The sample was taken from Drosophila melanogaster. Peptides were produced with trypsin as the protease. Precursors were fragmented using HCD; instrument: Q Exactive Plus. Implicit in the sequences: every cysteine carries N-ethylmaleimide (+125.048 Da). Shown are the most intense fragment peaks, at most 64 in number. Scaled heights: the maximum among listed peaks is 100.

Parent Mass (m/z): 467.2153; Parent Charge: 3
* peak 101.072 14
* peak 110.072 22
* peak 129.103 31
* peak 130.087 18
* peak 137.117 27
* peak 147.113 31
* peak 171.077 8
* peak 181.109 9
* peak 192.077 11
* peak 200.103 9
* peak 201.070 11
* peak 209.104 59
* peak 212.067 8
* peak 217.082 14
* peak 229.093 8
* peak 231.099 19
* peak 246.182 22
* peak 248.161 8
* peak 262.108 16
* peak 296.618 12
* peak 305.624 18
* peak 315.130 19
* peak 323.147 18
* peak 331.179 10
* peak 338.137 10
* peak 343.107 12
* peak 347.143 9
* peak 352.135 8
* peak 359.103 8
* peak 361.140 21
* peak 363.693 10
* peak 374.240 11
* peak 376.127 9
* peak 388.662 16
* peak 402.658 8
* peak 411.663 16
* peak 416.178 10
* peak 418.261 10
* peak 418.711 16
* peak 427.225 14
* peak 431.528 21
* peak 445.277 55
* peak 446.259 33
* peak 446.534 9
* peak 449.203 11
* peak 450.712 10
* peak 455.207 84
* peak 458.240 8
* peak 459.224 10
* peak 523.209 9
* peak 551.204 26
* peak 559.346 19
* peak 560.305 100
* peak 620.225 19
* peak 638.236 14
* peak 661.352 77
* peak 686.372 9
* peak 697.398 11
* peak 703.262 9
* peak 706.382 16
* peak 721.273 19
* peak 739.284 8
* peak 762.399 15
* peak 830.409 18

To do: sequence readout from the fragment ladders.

Charge 3+ and m/z 467.2153 put the neutral mass of the precursor at 1398.624 Da.

y ions read from the C-terminal end; the starting point is water plus a proton (19.018):
y1 147.113: +128.095 = K
y2 246.182: +99.069 = V
y3 374.240: +128.058 = Q
y4 445.277: +71.037 = A
y5 560.305: +115.028 = D
y6 661.352: +101.047 = T
y7 762.399: +101.047 = T
From the last y ion to the whole peptide (MH+): 637.23 = an unread stretch

From a start of one proton (1.007), the b ions read from the N-terminal end:
b2 209.104: +208.097 = maybe A + H; order not shown
b3 323.147: +114.043 = N
b4 551.204: +228.057 = C(+125.05)
b5 638.236: +87.032 = S
b6 739.284: +101.048 = T

What the steps support is [208.097 Da]NCSTTDAQVK; they leave the rest open.

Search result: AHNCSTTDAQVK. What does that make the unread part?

AH weighs 208.096, for the gap of 208.097.
Whole peptide: calculated 1398.620 Da, measured 1398.624.

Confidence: 99%
Fragment ions: 101.072 imm Q, 110.072 imm H, 129.103 y1-H2O, 130.087 y1-NH3, 147.113 y1, 181.109 a2, 200.103 int AQ, 209.104 b2, 217.082 int TD, 246.182 y2, 315.130 int DAQ, 323.147 b3, 331.179 y6 2+, 343.107 int NC, 361.140 b6-H2O 2+, 374.240 y3, 411.663 b7-H2O 2+, 416.178 int TDAQ, 445.277 y4, 523.209 a4, 551.204 b4, 560.305 y5, 620.225 b5-H2O, 638.236 b5, 661.352 y6, 721.273 b6-H2O, 739.284 b6, 762.399 y7
Apparently also in the isolation window: NNM(ox)LPTTK [z=2] - 229.093 b2, 248.161 y2, 376.127 b3, 446.259 y4, 559.346 y5, 706.382 y6